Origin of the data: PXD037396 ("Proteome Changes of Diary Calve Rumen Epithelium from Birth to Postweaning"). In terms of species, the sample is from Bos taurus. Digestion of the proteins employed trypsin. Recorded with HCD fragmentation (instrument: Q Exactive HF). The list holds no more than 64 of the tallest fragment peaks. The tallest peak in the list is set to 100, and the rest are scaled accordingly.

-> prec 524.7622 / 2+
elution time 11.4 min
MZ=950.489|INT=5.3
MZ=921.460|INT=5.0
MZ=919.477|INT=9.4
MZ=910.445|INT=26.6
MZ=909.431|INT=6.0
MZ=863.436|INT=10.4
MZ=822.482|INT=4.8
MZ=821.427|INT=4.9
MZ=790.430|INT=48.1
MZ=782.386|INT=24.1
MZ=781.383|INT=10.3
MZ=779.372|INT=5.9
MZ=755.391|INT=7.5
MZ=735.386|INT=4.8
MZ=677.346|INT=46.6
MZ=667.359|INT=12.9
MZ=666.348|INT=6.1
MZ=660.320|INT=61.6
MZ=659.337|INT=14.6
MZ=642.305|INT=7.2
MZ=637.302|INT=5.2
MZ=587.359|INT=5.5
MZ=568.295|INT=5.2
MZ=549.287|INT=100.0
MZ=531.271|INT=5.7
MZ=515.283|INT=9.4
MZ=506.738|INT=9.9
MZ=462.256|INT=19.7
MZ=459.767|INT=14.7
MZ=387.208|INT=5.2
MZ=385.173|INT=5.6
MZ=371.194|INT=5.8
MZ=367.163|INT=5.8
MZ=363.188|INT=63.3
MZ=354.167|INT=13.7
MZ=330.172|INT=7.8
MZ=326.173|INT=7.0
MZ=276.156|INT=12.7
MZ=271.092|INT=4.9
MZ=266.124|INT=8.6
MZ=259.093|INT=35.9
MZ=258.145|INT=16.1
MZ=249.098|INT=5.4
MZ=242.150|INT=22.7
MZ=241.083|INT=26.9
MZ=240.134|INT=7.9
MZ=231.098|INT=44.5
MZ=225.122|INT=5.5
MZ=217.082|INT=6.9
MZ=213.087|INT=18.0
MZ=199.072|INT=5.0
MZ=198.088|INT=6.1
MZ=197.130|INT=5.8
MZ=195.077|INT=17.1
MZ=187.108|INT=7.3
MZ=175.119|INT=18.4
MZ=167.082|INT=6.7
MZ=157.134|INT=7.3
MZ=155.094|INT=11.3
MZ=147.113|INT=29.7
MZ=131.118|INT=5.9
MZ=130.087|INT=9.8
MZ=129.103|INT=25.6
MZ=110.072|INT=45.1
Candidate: EELQSVSEK
Chance of being right: 99%
Modifications: none; Intensity explained: 62%; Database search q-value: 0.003; Precursor neutral mass: 1047.510 Da; Stretches of unproven order: none
Fragment ions: 129.10 = y1-H2O; 130.09 = y1-NH3; 147.11 = y1; 187.11 = internal SV; 199.07 = internal SE-H2O; 217.08 = internal SE; 231.10 = a2; 241.08 = b2-H2O; 242.15 = internal LQ; 258.15 = y2-H2O; 259.09 = b2; 276.16 = y2; 330.17 = y6-H2O++; 354.17 = b3-H2O; 363.19 = y3; 371.19 = internal ELQ; 387.21 = y7-NH3++; 462.26 = y4; 549.29 = y5; 659.34 = y6-H2O; 660.32 = y6-NH3; 677.35 = y6; 790.43 = y7; 919.48 = y8